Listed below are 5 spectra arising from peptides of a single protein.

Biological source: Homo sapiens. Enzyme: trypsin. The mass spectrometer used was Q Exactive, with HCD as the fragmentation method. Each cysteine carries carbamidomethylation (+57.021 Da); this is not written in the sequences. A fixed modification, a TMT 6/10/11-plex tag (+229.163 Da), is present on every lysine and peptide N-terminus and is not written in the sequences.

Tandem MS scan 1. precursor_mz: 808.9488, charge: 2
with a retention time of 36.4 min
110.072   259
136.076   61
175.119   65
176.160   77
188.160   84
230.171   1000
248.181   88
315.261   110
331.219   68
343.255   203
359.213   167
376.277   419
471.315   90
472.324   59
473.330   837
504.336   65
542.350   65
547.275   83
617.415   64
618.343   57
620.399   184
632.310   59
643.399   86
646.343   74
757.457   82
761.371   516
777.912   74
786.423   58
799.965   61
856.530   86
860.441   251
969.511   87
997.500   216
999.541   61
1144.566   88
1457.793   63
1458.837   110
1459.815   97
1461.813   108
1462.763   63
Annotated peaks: immonium H at 110.072 | tag ion at 230.171 | a1 at 331.219 | b1 at 359.213 | y1 at 376.277 | y2 at 473.330 | b3 at 547.275 | y3 at 620.399 | b4 at 646.343 | y4 at 757.457 | b5 at 761.371 | y5 at 856.530 | b6 at 860.441 | a7 at 969.511 | b7 at 997.500 | b8 at 1144.566
Call: EMGVDVHFPK, 0.99

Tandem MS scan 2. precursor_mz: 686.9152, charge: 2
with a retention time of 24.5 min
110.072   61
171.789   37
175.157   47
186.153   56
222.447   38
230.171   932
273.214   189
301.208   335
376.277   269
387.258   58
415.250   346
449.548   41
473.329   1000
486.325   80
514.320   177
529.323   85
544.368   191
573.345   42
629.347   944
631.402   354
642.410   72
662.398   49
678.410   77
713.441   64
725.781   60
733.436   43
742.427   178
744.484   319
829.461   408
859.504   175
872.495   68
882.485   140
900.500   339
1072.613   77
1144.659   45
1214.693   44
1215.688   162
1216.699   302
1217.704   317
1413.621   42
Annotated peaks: tag ion at 230.171 | a1 at 273.214 | b1 at 301.208 | y1 at 376.277 | a2 at 387.258 | b2 at 415.250 | y2 at 473.329 | a3 at 486.325 | b3 at 514.320 | y3 at 544.368 | b4 at 629.347 | y4 at 631.402 | precursor-NH3^2 at 678.410 | b5 at 742.427 | y5 at 744.484 | b6 at 829.461 | y6 at 859.504 | b7-H2O at 882.485 | b7 at 900.500 | y8 at 1072.613
Call: ANVDISAPK, 0.99

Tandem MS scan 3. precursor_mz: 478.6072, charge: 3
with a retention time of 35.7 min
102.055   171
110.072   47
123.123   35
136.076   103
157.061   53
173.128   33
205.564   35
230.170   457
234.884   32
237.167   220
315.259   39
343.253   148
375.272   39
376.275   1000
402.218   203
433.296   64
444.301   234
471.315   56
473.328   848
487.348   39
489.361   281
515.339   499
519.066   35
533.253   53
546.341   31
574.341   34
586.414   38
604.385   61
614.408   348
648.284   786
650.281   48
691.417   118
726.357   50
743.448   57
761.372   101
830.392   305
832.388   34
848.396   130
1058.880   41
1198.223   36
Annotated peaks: tag ion at 230.170 | y2^2 at 237.167 | y1 at 376.275 | b2 at 402.218 | y2 at 473.328 | b3 at 533.253 | y3 at 586.414 | b4 at 648.284 | b5 at 761.372 | b6-H2O at 830.392 | b6 at 848.396
Call: GDMDISLPK, 0.99
Probable second peptide in the scan: LTAVESDLK, 3+, precursor 478.63. Ions: b2 at 444.301 | y2 at 489.361 | b3 at 515.339 | y3 at 604.385 | b4 at 614.408 | y4 at 691.417 | b5 at 743.448

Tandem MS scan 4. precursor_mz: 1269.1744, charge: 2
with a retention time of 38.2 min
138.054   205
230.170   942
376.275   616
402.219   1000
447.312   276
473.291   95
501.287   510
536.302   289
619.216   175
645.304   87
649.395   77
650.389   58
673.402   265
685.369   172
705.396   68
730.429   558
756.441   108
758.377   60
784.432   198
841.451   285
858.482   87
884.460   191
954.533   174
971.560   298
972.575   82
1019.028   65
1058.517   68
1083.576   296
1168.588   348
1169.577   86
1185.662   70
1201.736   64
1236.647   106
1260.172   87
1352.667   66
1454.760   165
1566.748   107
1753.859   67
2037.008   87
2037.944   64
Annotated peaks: tag ion at 230.170 | y1 at 376.275 | b2 at 402.219 | y2 at 447.312 | a3 at 473.291 | b3 at 501.287 | y4 at 673.402 | b5 at 685.369 | y5 at 730.429 | a6 at 756.441 | b6 at 784.432 | b7 at 841.451 | y6 at 858.482 | b8 at 954.533 | y7 at 971.560 | y18^2 at 1019.028 | b9 at 1083.576 | y9 at 1185.662 | precursor-H2O^2 at 1260.172 | b12 at 1352.667 | y12 at 1454.760 | b14 at 1566.748
Call: GDVPSVGLEGPDVDLQGPEAK, 0.99

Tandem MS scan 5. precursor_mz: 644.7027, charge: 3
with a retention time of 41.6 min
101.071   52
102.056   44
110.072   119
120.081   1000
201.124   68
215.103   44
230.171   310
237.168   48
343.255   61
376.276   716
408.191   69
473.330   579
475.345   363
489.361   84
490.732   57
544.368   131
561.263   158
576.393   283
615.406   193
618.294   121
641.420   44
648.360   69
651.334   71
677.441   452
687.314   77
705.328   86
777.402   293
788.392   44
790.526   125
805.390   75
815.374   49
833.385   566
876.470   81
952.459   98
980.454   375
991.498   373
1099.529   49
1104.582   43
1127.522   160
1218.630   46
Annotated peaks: immonium E at 102.056 | tag ion at 230.171 | y2^2 at 237.168 | b1 at 343.255 | y1 at 376.276 | y2 at 473.330 | y3 at 544.368 | y4 at 615.406 | b4 at 648.360 | b5 at 777.402 | b6 at 876.470 | b7 at 991.498 | b8 at 1104.582 | b9 at 1218.630
Call: ISMSEVDLNVAAPK, 0.99

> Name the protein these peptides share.
Neuroblast differentiation-associated protein AHNAK (AHNAK, Q09666).